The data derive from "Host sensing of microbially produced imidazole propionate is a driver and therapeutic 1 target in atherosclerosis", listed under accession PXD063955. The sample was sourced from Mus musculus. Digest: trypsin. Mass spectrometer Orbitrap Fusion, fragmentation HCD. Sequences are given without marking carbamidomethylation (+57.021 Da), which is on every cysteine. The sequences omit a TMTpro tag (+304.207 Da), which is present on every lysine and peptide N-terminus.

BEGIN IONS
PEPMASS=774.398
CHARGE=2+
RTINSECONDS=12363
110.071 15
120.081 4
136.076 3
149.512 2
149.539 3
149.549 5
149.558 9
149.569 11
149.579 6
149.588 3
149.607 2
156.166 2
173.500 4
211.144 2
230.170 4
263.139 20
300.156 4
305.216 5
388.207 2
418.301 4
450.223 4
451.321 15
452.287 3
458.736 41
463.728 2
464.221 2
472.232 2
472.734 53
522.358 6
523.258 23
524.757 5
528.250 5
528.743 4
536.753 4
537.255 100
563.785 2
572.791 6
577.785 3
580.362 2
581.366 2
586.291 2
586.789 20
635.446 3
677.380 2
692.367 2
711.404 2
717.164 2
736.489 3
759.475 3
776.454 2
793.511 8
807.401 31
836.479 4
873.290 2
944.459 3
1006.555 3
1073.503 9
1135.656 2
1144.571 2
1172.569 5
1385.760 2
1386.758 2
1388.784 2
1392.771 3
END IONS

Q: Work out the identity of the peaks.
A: 263.139 = y(2), 418.301 = b(1), 692.367 = b(3), 807.401 = b(4), 944.459 = b(5), 472.734 = b(5)²⁺, 1073.503 = b(6), 537.255 = b(6)²⁺, 1172.569 = b(7), 586.789 = b(7)²⁺, 463.728 = b(5)-H2O²⁺, 464.221 = b(5)-NH3²⁺, 528.250 = b(6)-H2O²⁺, 528.743 = b(6)-NH3²⁺, 577.785 = b(7)-H2O²⁺, 1144.571 = a(7), 211.144 = int. LP, 110.071 = Imm-H, 120.081 = Imm-F, 305.216 = tag ion

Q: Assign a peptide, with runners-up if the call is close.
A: LCNDHEVLPF
Estimated confidence: 0.98

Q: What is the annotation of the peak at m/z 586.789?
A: m/z 586.789 is labelled b(7)²⁺, which refers to the first 7 residues (LCNDHEV), charge 2+.